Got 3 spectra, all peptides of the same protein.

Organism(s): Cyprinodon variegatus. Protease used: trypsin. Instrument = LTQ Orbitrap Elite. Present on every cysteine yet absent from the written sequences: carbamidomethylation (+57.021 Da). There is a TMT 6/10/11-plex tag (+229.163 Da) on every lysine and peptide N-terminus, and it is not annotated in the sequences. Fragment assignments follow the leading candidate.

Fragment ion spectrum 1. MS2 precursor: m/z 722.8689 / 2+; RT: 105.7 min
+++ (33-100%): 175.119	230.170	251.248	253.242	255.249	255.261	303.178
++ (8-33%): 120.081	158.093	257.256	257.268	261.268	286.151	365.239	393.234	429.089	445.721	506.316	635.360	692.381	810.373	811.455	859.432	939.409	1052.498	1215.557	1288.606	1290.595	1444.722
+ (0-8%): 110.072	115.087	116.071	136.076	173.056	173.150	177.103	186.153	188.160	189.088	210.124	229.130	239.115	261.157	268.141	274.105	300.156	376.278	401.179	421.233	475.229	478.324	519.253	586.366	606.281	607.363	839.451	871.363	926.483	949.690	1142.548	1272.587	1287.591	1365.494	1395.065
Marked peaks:
120.081 imm(F)
136.076 imm(Y)
158.093 y1-NH3
175.119 y1
229.130 y2-NH3
230.170 cleaved tag
274.105 int TDG
286.151 y3-NH3
300.156 int LEG
303.178 y3
365.239 a1
393.234 b1
401.179 y4-NH3
478.324 a2
506.316 b2
519.253 y5
606.281 y6
607.363 a3
635.360 b3
692.381 b4
810.373 y8
811.455 a5
839.451 b5
926.483 b6
939.409 y9
1052.498 y10
1142.548 b8
1444.722 precursor
Proposed sequence: YLEGFSTDGAR [99%]

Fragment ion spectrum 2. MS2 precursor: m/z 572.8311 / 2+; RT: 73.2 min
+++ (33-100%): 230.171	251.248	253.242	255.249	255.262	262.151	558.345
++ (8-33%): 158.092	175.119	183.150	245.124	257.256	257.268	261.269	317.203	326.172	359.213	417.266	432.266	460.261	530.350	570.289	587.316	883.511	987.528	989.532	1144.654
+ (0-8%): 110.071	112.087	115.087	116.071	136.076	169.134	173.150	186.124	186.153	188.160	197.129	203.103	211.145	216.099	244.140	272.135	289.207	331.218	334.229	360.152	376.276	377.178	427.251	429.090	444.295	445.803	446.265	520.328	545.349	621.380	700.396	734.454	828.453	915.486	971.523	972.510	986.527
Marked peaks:
112.087 imm(R-NH3)
158.092 y1-NH3
175.119 y1
230.171 cleaved tag
244.140 y2-H2O
245.124 y2-NH3
262.151 y2
289.207 a1
317.203 b1
326.172 int PLD
360.152 y3-NH3
377.178 y3
417.266 a2
427.251 b2-H2O
530.350 a3
558.345 b3
570.289 y5-NH3
587.316 y5
700.396 y6
828.453 y7
883.511 b6
1144.654 precursor
Proposed sequence: SQLPLDSR [99%]

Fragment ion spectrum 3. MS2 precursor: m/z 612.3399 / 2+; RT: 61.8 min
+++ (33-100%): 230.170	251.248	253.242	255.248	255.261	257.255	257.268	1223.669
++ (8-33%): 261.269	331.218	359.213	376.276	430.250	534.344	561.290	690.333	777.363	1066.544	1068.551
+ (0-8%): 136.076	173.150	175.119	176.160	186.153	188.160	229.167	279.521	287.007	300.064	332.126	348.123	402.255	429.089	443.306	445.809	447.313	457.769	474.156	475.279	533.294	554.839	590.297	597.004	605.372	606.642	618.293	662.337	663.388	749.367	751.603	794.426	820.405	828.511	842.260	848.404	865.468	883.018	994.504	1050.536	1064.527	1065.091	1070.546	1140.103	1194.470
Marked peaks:
230.170 cleaved tag
331.218 a1
359.213 b1
376.276 y1
402.255 a2
430.250 b2
447.313 y2
533.294 a3
534.344 y3
561.290 b3
662.337 a4
663.388 y4
690.333 b4
749.367 a5
777.363 b5
794.426 y5
820.405 a6
848.404 b6
865.468 y6
1223.669 precursor
Proposed sequence: EAMESAK [99%]

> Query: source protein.
Pre-mRNA-processing factor 39 (A0A3Q2D3N2).

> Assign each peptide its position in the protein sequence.
YLEGFSTDGAR (478-488), EAMESAK (562-568), SQLPLDSR (641-648).

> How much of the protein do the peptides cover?
Coverage 3% (26/763 residues).